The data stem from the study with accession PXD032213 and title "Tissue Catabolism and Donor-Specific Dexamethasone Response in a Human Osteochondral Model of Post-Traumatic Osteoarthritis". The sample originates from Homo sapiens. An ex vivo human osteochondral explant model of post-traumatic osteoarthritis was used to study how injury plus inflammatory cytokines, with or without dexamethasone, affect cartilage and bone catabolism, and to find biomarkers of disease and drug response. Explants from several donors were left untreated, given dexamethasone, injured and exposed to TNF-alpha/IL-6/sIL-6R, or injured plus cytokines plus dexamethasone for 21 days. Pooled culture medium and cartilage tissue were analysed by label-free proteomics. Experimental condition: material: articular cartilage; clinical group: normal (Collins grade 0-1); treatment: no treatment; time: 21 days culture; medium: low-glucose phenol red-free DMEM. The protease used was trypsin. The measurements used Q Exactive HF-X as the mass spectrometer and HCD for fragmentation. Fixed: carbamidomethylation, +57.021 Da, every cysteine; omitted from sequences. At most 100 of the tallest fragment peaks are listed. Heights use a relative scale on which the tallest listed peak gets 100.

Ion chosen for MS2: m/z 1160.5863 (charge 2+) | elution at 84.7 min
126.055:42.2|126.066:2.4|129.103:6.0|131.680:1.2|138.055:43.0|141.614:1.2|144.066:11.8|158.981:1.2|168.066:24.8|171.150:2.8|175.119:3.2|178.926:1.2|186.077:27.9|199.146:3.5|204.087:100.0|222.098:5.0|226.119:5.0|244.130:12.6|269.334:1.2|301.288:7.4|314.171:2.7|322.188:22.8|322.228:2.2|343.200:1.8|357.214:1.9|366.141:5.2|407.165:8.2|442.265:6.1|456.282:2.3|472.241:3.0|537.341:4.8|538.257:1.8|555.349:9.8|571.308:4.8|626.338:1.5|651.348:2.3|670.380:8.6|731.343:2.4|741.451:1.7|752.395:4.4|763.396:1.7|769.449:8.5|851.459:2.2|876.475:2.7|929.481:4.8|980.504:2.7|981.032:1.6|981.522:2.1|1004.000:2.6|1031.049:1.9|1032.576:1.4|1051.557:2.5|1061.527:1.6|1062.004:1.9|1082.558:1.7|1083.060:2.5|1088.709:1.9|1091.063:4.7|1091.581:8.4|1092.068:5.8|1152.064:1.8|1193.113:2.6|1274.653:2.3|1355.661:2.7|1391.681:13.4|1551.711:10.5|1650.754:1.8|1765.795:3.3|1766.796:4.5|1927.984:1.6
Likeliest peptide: VVDKIDVCPENAEVTLTDFR, high, 99%
Modifications: only the fixed ones
Elemental formula: C100H162N26O35S
Error: +7.1 ppm
Cleavages seen: 15 of 19
Source protein: Cartilage oligomeric matrix protein (COMP, P49747)
Residues whose order the peaks leave open: P9-N11, T17-D18
Identified fragments: {"171.150": "a2", "175.119": "y1", "199.146": "b2", "314.171": "b3", "322.188": "y2", "343.200": "internal VDK", "357.214": "internal DKI", "442.265": "b4", "456.282": "internal VDKI", "472.241": "internal DKID", "537.341": "b5-H2O", "538.257": "y4", "555.349": "b5", "651.348": "y5", "670.380": "b6", "741.451": "a7", "752.395": "y6", "769.449": "b7", "851.459": "y7", "929.481": "b8", "980.504": "y8", "1004.000": "y17 2+", "1051.557": "y9", "1061.527": "y18 2+", "1152.064": "p-NH3 2+", "1391.681": "y12", "1551.711": "y13", "1650.754": "y14", "1765.795": "y15", "1766.796": "y15 13C"}